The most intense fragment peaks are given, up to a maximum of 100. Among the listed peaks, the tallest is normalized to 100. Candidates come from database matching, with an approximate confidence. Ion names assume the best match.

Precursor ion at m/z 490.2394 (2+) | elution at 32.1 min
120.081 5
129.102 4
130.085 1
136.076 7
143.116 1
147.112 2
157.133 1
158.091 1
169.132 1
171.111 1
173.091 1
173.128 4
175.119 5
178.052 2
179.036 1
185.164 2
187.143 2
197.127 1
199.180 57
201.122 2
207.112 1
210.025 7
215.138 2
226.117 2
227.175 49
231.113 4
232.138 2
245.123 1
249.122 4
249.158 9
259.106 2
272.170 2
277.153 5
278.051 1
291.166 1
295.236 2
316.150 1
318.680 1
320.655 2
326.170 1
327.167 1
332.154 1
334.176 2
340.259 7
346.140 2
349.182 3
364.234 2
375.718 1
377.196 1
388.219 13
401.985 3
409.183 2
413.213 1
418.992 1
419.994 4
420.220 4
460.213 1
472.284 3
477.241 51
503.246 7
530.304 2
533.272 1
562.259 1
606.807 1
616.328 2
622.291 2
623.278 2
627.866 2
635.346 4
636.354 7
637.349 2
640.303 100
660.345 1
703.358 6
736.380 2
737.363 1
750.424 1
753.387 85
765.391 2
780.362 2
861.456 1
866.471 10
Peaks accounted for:
mz,ion
147.112,y(1)
291.166,y(3)
388.219,y(4)
503.246,y(5)
616.328,y(6)
703.358,y(7)
129.102,y(1)-H2O
130.085,y(1)-NH3
259.106,b(2)-H2O
346.140,b(3)-H2O
249.122,a(2)
120.081,imm(F)
Leading candidate: EFSLDPSGK, probability 0.99
PTMs: none | Formula: C43H66N10O16 | Theoretical neutral mass: 978.4658 Da | Mass error: -1.6 ppm | Intensity explained: 9% | Cleavages seen: 6 of 8 | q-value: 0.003 | Measured neutral mass: 978.464 Da | Order not shown by the fragments: E1-F2, S7-G8

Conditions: Proteolysis: trypsin. Note that the data were acquired on LTQ Orbitrap Elite with HCD fragmentation.